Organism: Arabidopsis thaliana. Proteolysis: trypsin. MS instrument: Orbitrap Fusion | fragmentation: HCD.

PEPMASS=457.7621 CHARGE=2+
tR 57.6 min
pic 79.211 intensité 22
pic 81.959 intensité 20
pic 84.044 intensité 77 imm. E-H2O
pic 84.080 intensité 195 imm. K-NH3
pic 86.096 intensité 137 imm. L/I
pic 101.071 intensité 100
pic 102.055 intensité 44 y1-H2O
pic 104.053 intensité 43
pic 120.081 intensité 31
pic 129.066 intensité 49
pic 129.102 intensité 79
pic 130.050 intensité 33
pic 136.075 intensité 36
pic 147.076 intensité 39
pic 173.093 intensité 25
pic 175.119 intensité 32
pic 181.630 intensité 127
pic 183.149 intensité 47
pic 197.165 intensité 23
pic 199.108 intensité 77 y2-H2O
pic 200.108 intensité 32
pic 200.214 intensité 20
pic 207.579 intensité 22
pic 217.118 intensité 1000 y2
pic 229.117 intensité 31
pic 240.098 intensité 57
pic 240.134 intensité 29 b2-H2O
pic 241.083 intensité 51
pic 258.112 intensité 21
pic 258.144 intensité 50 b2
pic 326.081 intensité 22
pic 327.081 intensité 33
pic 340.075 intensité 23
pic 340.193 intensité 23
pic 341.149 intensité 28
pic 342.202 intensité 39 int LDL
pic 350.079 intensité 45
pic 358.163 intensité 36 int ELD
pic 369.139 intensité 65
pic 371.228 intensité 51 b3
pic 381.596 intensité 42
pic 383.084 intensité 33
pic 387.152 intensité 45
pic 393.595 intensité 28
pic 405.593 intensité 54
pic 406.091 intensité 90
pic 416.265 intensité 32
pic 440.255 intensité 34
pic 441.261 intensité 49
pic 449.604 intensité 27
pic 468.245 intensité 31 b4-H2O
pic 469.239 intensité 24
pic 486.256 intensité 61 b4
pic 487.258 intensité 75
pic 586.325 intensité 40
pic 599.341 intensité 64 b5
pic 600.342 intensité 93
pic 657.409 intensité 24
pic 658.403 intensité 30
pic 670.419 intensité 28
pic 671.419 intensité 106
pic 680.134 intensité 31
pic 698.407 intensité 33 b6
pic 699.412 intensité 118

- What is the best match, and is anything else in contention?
  KELDLVPT (0.95)